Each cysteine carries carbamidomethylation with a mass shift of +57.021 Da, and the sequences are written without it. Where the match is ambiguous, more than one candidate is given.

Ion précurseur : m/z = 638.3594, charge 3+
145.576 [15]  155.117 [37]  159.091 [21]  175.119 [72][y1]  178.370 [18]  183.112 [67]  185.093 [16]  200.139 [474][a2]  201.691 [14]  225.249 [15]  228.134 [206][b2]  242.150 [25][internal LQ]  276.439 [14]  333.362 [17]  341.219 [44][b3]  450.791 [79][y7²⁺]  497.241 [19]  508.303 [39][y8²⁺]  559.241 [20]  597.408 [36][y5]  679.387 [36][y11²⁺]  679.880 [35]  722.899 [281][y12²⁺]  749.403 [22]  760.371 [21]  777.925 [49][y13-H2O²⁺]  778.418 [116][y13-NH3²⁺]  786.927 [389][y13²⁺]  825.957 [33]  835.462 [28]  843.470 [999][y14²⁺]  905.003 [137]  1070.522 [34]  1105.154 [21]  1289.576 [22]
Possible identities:
1. NILQSNVEDRFPVLLR	99%
Mods: none | Chemical formula: C85H141N25O25 | Precursor mass error: +1.7 ppm | Cleavages seen: 8 of 15 | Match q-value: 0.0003 | Observed mass: 1912.056 Da | Order not fixed by the main ion series: N1-I2, N6-E8, R10-F11, P12-L15

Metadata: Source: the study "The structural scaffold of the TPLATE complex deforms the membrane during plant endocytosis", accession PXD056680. Organism(s): Arabidopsis thaliana. The protein sample was treated with trypsin for digestion.